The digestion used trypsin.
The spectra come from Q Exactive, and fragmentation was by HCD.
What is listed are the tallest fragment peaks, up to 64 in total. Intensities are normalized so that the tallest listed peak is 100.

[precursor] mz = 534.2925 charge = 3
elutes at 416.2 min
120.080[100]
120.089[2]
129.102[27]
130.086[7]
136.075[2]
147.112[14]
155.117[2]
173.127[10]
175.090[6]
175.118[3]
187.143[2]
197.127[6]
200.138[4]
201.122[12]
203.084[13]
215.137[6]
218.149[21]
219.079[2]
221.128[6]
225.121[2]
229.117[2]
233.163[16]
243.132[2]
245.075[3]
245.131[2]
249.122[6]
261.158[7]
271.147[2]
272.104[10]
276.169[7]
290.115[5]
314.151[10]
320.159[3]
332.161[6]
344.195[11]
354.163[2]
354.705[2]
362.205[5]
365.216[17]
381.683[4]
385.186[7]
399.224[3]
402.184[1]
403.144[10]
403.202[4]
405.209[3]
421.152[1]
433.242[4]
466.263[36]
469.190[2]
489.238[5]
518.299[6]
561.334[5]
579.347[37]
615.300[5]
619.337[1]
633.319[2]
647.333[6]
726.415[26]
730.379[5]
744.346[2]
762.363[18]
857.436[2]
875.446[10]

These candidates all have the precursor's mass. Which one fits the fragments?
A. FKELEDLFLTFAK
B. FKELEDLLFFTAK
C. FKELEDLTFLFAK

A fits best. The matched b and y ions number 13 for A, 11 for B and 11 for C.

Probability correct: 99%
Peak annotations: 120.08 imm F, 129.10 y1-H2O, 130.09 y1-NH3, 147.11 y1, 187.14 internal-LT-CO, 197.13 internal-LT-H2O, 200.14 y2-H2O, 201.12 y2-NH3, 215.14 internal-LT, 218.15 y2, 221.13 internal-TF-CO, 225.12 y4-NH3 2+, 229.12 internal-DL, 233.16 internal-LF-CO, 243.13 internal-EL, 245.08 internal-ED, 249.12 internal-TF, 261.16 internal-LF, 276.17 b2, 320.16 internal-TFA, 344.20 internal-FLT-H2O, 354.71 y6-H2O 2+, 362.21 internal-FLT, 365.22 y3, 381.68 b6 2+, 405.21 b3, 433.24 internal-LTFA, 466.26 y4, 518.30 b4, 561.33 y5-H2O, 579.35 y5, 619.34 a5, 647.33 b5, 726.42 y6, 744.35 b6-H2O, 762.36 b6, 857.44 b7-H2O, 875.45 b7